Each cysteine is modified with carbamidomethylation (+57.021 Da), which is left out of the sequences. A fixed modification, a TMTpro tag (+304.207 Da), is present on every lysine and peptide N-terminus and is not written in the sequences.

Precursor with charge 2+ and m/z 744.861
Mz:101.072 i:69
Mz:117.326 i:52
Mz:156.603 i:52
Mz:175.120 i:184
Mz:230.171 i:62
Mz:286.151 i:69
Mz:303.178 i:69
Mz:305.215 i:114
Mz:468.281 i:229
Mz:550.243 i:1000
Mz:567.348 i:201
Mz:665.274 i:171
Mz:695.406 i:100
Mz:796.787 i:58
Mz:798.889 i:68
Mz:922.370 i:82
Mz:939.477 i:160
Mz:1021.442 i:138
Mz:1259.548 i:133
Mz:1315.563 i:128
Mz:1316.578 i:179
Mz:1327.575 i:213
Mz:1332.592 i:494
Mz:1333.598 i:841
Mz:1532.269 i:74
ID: YVQEDSCQR (99%)
Formula: C55[13C]7H98N16[15N]2O22S; Backbone bonds with an ion: 7 of 8; Measured neutral mass: 1487.707 Da; Order not fixed by the main ion series: S6-C7
Interpreted peaks:
| m/z | ion |
|---|---|
| 101.072 | imm(Q) |
| 175.120 | y1 |
| 286.151 | y2-NH3 |
| 303.178 | y2 |
| 305.215 | whole tag |
| 468.281 | b1 |
| 550.243 | y4 |
| 567.348 | b2 |
| 665.274 | y5 |
| 695.406 | b3 |
| 922.370 | y7 |
| 939.477 | b5 |
| 1021.442 | y8 |

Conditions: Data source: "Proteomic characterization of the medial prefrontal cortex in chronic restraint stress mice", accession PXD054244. Origin (species): Mus musculus. Conditions of this sample: material: medial prefrontal cortex. The proteins had been digested by trypsin. Data were collected on Orbitrap Fusion Lumos.